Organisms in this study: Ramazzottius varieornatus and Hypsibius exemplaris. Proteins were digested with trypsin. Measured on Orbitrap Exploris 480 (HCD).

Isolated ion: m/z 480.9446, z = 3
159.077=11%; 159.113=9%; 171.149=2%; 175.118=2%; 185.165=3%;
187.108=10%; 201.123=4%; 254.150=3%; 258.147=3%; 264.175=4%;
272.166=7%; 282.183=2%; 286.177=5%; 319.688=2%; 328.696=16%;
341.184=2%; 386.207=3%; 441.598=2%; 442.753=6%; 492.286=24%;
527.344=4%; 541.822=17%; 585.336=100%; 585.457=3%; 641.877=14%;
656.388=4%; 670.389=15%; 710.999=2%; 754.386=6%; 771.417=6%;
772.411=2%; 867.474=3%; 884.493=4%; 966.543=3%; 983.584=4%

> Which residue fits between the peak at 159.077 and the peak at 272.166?
They sit 113.089 apart, and that matches leucine or isoleucine (L/I) (residue mass 113.084).

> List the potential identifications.
TGISVVLDEVRPR [0.99]

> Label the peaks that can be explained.
b2 at 159.08, int. SV-CO at 159.11, y1 at 175.12, int. SV at 187.11, int. IS at 201.12, b3-H2O at 254.15, int. GIS at 258.15, y4(2+) at 264.18, b3 at 272.17, int. SVV at 286.18, y5-H2O(2+) at 319.69, y5(2+) at 328.70, b4-H2O at 341.18, y6(2+) at 386.21, y7(2+) at 442.75, y8(2+) at 492.29, y4 at 527.34, y9(2+) at 541.82, b11(2+) at 585.34, y11(2+) at 641.88, y5 at 656.39, y12(2+) at 670.39, y6-NH3 at 754.39, y6 at 771.42, y7-NH3 at 867.47, y7 at 884.49, y8-NH3 at 966.54